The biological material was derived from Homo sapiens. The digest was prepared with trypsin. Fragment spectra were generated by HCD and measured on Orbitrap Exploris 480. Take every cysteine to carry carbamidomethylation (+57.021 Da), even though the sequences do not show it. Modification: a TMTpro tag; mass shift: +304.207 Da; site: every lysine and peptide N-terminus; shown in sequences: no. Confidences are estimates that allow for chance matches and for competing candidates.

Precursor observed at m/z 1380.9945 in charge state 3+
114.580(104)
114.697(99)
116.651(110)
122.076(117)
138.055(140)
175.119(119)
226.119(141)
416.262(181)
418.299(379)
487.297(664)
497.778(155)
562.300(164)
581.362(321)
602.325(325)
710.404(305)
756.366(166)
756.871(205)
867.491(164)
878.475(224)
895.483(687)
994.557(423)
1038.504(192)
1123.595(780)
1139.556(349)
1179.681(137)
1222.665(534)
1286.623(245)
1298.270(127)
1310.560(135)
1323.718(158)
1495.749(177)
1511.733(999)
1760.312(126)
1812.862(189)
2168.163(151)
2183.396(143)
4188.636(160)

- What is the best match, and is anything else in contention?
  IYEGQVEVTGDEYNVESIDGQPGAFTCYLDAGLAR (confidence 99%)

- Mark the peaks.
  175.119 y1; 226.119 int(QP); 416.262 y4; 418.299 b1; 487.297 y5; 581.362 b2; 602.325 y6; 710.404 b3; 756.366 y14++; 756.871 y14++ isotope; 867.491 a5; 878.475 y8; 895.483 b5; 994.557 b6; 1038.504 y9; 1123.595 b7; 1139.556 y10; 1222.665 b8; 1286.623 y11; 1323.718 b9; 1495.749 b11; 1511.733 y14